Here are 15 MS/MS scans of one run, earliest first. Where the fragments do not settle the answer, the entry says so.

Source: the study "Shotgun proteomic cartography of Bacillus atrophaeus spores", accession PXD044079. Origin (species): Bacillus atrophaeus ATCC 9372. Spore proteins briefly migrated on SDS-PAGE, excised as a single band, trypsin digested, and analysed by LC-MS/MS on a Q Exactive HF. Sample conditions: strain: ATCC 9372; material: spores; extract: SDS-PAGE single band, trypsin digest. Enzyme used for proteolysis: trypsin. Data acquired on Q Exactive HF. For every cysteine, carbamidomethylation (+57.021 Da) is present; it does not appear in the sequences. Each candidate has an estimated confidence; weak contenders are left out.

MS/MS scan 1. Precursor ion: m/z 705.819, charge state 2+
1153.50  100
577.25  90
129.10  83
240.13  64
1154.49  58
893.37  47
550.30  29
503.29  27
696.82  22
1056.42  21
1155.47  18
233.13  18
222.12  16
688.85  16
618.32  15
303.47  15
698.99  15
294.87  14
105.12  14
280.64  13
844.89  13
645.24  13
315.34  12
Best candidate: EKPYCDDAVTGR
Match confidence: very likely
Identified fragments:
1153.50,y10
577.25,y10²⁺
240.13,b2-H2O
893.37,y8
503.29,y5
696.82,precursor-H2O²⁺
1056.42,y9
618.32,y6

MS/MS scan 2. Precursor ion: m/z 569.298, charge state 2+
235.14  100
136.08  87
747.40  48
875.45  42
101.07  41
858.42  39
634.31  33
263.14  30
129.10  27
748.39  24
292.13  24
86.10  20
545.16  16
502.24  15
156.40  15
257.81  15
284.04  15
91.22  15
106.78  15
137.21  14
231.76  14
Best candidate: VYQINSQTGK
Match confidence: very likely
Identified fragments:
235.14,a2
136.08,imm Y
747.40,y7
875.45,y8
101.07,imm Q
858.42,y8-NH3
634.31,y6
263.14,b2
129.10,y1-H2O
292.13,int(YQ)
86.10,imm L/I

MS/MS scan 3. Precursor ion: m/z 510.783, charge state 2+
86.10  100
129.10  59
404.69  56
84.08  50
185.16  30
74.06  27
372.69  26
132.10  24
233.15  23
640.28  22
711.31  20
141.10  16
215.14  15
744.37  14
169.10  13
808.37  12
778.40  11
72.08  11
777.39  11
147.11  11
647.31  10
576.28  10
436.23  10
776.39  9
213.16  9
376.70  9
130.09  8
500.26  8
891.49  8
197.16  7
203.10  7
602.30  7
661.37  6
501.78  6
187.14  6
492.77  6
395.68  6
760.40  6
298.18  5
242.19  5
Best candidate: KISEQTTTI
Match confidence: very likely
Identified fragments:
86.10,imm L/I
84.08,imm K-NH3
74.06,imm T
132.10,y1
233.15,y2
215.14,y2-H2O
436.23,b8-H2O²⁺
501.78,precursor-H2O²⁺
242.19,b2

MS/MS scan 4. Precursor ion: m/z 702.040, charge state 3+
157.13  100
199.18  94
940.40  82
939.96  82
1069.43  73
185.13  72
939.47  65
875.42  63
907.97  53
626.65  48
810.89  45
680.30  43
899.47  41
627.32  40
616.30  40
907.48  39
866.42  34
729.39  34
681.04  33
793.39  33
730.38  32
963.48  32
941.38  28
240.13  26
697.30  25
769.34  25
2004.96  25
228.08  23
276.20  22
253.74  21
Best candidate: LIKEQGSQKEGLLEM[Oxidation]QTR
Match confidence: very likely
Identified fragments:
199.18,a2
939.47,y16²⁺
875.42,y15²⁺
626.65,y16³⁺
810.89,y14²⁺
680.30,y5
616.30,y5-CH4SO
866.42,y15-H2O²⁺
729.39,y6-CH4SO
793.39,y6
963.48,y8

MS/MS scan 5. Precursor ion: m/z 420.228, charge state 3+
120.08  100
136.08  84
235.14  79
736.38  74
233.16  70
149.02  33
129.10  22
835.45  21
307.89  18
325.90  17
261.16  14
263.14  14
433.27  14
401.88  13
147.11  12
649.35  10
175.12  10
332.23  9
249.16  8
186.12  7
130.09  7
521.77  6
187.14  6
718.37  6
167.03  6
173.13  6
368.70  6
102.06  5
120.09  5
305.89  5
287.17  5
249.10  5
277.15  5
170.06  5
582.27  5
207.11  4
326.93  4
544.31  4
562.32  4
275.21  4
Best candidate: FIYVSSETGKK
Match confidence: near certain
Identified fragments:
120.08,imm F
136.08,imm Y
235.14,int(YV-CO)
736.38,y7
233.16,a2
129.10,y1-H2O
835.45,y8
261.16,b2
263.14,int(YV)
433.27,y4
147.11,y1
649.35,y6
332.23,y3
249.16,int(IY-CO)
186.12,int(GK)
130.09,y1-NH3
718.37,y7-H2O
368.70,y7²⁺
102.06,imm E
287.17,int(TGK)
277.15,int(IY)
544.31,y5-H2O
562.32,y5
275.21,y2

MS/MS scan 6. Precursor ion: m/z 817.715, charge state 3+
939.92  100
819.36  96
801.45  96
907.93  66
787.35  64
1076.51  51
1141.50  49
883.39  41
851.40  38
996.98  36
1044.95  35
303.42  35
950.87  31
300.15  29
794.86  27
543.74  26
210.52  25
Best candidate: AVECIIQGSNESM[Oxidation]EQGLERER
Match confidence: toss-up
Identified fragments:
939.92,y16²⁺
819.36,y14²⁺
907.93,y16-CH4SO²⁺
787.35,y14-CH4SO²⁺
1076.51,y18²⁺
883.39,y15²⁺
300.15,b3

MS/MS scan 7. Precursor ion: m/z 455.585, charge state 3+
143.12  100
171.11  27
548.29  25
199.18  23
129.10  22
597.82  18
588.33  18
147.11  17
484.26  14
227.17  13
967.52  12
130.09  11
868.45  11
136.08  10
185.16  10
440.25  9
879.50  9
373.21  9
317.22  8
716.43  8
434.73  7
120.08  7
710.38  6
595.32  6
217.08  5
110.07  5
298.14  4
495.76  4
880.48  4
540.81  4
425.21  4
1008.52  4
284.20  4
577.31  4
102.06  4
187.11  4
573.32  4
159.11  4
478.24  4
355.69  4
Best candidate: GLVSEYKGVDGLK
Match confidence: near certain
Identified fragments:
143.12,a2
171.11,b2
548.29,y10²⁺
129.10,y1-H2O
597.82,y11²⁺
588.33,y6
147.11,y1
130.09,y1-NH3
136.08,imm Y
440.25,y8²⁺
879.50,y8
317.22,y3
716.43,y7
217.08,int(SE)
495.76,y9-H2O²⁺
102.06,imm E
187.11,int(VS)
159.11,y3²⁺
Apparently also in the isolation window: AVLIVSAHSLPEK (3+), giving b3 284.20, y3 373.21, y5 573.32, y6 710.38, y8 868.45, y9 967.52

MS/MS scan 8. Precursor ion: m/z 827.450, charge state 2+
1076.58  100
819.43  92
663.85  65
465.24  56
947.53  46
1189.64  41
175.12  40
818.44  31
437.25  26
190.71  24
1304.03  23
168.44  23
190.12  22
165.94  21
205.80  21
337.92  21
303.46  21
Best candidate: VLDHIEKGTFPLER
Match confidence: very likely
Identified fragments:
1076.58,y9
819.43,y7
663.85,y11²⁺
465.24,b4
947.53,y8
1189.64,y10
175.12,y1
818.44,precursor-H2O²⁺
437.25,a4

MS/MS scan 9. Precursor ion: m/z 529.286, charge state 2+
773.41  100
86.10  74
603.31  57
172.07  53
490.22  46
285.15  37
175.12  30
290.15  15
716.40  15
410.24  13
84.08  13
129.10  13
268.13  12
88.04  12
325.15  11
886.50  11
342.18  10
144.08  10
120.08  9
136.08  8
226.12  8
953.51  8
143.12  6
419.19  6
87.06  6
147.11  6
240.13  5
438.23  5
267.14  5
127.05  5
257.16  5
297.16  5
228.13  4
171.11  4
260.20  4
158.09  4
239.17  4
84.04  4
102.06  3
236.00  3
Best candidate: NGLGLIAEDR
Match confidence: near certain
Identified fragments:
773.41,y7
86.10,imm L/I
603.31,y5
172.07,b2
490.22,y4
285.15,b3
175.12,y1
290.15,y2
716.40,y6
268.13,b3-NH3
88.04,imm D
325.15,b4-NH3
886.50,y8
342.18,b4
144.08,a2
143.12,int(GL-CO)
419.19,y3
87.06,a1
438.23,b5-NH3
267.14,b3-H2O
257.16,a3
228.13,int(GLG)
171.11,int(GL)
158.09,y1-NH3
84.04,imm E-H2O
102.06,imm E

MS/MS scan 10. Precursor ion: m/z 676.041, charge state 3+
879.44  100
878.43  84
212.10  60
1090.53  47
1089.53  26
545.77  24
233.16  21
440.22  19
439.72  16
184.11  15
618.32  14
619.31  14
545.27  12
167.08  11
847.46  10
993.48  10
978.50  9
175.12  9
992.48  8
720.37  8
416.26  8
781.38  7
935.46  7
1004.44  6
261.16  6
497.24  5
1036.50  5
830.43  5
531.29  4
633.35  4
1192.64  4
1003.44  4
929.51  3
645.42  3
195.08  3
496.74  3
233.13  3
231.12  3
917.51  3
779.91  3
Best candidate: KHLNEIVTLMSDQLTKR
Match confidence: very likely
Identified fragments:
847.46,y7
978.50,y8
175.12,y1
830.43,y7-NH3
633.35,y16³⁺
1192.64,y10
917.51,b8-H2O

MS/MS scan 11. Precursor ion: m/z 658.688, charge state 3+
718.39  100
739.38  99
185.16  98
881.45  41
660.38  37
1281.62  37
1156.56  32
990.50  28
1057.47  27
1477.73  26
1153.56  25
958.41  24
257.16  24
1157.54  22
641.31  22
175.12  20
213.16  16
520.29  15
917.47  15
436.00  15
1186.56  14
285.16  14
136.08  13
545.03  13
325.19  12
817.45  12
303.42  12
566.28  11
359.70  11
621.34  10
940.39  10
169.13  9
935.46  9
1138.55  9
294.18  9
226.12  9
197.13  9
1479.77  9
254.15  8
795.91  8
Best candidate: VIGGGLPVGAYGGKAEIMER
Match confidence: very likely
Identified fragments:
739.38,y14²⁺
185.16,a2
881.45,y18²⁺
1281.62,y12
990.50,y9
1477.73,y14
1153.56,y10
257.16,int(GKA)
641.31,y12²⁺
175.12,y1
213.16,b2
285.16,int(IGGG)
136.08,imm Y
325.19,int(GGLP)
169.13,int(PV-CO)
197.13,int(PV)
254.15,int(PVG)
795.91,y15²⁺

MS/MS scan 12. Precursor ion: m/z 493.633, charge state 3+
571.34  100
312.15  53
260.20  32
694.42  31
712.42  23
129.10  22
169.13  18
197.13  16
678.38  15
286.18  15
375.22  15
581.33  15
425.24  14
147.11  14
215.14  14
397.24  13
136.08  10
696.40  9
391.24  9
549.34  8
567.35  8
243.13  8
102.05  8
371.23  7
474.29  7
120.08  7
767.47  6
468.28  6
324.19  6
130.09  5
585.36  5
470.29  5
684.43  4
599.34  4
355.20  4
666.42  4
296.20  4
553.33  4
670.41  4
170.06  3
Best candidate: ELVKELPVPVDIK
Match confidence: near certain
Identified fragments:
571.34,y5
312.15,int(PVD)
260.20,y2
694.42,b6-H2O
712.42,b6
129.10,y1-H2O
169.13,int(PV-CO)
197.13,int(PV)
286.18,y5²⁺
375.22,y3
581.33,b5-H2O
425.24,int(PVDI)
147.11,y1
215.14,a2
243.13,b2
102.05,a1
371.23,int(KEL)
474.29,y4
767.47,y7
468.28,int(KELP)
324.19,b3-H2O
130.09,y1-NH3
470.29,b4
599.34,b5
666.42,y12-H2O²⁺
296.20,int(VPV)
553.33,y5-H2O
670.41,y6

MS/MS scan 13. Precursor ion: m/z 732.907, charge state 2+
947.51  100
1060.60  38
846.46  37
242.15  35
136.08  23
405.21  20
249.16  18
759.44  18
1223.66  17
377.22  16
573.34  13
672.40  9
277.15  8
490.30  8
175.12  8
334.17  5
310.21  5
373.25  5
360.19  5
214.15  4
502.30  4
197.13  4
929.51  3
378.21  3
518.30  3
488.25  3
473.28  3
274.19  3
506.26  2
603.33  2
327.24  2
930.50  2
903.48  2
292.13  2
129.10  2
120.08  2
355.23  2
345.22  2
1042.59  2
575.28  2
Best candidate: AGIYITSSVAEVVR
Match confidence: near certain
Identified fragments:
947.51,y9
1060.60,y10
846.46,y8
242.15,b3
136.08,imm Y
405.21,b4
249.16,int(IY-CO)
759.44,y7
1223.66,y11
377.22,a4
573.34,y5
672.40,y6
277.15,int(IY)
490.30,a5
175.12,y1
334.17,int(GIY)
373.25,y3
214.15,a3
502.30,y4
929.51,y9-H2O
518.30,b5
274.19,y2
603.33,y11-H2O²⁺
1042.59,y10-H2O

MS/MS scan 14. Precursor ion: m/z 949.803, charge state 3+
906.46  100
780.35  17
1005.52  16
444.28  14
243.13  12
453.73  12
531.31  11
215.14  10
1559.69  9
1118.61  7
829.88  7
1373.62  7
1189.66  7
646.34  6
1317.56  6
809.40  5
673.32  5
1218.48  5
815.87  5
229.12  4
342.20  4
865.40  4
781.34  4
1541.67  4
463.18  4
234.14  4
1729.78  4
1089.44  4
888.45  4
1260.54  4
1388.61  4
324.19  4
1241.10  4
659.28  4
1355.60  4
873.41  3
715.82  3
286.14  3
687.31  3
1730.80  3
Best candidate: ELVETDEGSHYLGEVALVPYDSPISK
Match confidence: near certain
Identified fragments:
906.46,y8
780.35,b14²⁺
1005.52,y9
444.28,y4
243.13,b2
453.73,y8²⁺
531.31,y5
215.14,a2
1559.69,b14
1118.61,y10
829.88,b15²⁺
1373.62,b12
1189.66,y11
646.34,y6
809.40,y7
673.32,int(PYDSPI)
229.12,int(VE)
342.20,b3
865.40,b16²⁺
1541.67,b14-H2O
463.18,int(PYDS)
234.14,y2
1729.78,b16
888.45,y8-H2O
1260.54,b11
324.19,b3-H2O
1355.60,b12-H2O
715.82,b13²⁺
286.14,int(GEV)
687.31,b6

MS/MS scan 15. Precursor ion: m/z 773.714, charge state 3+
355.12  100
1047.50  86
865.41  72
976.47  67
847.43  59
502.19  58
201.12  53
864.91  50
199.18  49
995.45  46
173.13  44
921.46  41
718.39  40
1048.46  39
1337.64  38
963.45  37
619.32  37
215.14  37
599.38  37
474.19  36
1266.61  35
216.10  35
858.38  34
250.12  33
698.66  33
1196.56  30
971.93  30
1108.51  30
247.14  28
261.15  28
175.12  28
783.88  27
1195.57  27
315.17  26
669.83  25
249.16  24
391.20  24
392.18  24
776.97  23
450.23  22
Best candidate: VTNYIYDLAASLHSFYNAEK
Match confidence: very likely
Identified fragments:
865.41,y15²⁺ isotope
201.12,b2
864.91,y15²⁺
995.45,y8
173.13,a2
921.46,y16²⁺
1337.64,y12
1266.61,y11
858.38,y7
1195.57,y10
315.17,b3
391.20,int(NYI)
392.18,int(IYD)